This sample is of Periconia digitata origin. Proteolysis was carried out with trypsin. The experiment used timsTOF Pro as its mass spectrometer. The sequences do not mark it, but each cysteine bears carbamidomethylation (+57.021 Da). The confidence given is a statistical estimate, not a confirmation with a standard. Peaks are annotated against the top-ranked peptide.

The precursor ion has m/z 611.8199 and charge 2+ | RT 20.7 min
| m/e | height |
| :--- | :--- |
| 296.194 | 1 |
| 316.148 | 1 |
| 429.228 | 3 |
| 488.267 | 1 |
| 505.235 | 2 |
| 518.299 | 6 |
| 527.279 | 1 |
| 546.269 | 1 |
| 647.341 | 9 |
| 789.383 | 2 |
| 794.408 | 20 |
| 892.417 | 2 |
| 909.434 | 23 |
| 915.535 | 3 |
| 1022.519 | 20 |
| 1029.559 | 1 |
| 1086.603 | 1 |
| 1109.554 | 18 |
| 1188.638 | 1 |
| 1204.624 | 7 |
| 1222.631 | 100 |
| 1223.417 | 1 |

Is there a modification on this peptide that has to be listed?
No, none to report.

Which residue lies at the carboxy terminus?
Arginine [R].

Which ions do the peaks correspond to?
p = 1222.631, y7 = 909.434, y8 = 1022.519, y6 = 794.408, y9 = 1109.554, y5 = 647.341, y4 = 518.299, b4 = 429.228, y9-H2O++ = 546.269, SLD internal = 316.148, b3-H2O = 296.194

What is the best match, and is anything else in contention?
LSLDFETNKR
Reliability: very high

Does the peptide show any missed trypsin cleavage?
Missed after K9; count 1.

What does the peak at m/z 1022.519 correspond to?
m/z 1022.519 corresponds to y8, i.e. the last 8 residues (LDFETNKR), charge 1+.